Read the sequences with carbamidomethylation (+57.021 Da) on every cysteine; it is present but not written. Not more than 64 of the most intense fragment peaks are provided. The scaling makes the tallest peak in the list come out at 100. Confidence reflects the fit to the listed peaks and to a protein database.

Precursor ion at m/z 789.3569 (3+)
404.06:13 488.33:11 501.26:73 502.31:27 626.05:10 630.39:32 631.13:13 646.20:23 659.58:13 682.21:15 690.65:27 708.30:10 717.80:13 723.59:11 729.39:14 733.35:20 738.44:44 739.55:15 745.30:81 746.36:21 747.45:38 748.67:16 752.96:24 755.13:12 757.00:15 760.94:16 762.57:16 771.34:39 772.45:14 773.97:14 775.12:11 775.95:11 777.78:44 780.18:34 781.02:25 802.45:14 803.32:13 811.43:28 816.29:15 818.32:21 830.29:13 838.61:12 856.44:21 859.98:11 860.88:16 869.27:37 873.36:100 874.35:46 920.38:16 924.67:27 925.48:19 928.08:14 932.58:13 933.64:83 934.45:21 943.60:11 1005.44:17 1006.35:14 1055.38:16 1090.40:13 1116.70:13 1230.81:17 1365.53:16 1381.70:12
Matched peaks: y3 = 404.06, y4 = 501.26, y5 = 630.39, y6 = 745.30, y7 = 873.36, b7 = 818.32, b13++ = 747.45, b14++ = 811.43, b15++ = 869.27, b16++ = 933.64, b13-H2O++ = 738.44, b14-H2O++ = 802.45, b15-H2O++ = 859.98, y4 13C = 502.31, y6 13C = 746.36, y7 13C = 874.35
Likeliest peptide: KEN(deam)GFLQSNDDMIQDEPQTR [fair, 75%] or something else [speculative, 25%]

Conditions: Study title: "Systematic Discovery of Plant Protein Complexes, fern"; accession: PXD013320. The sample derives from Ceratopteris richardii. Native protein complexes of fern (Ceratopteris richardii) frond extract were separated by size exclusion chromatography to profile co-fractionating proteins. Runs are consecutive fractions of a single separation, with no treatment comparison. The digestion used trypsin. Analysis was carried out on Orbitrap Fusion. MS2 resolution: low (0.5 m/z tolerance).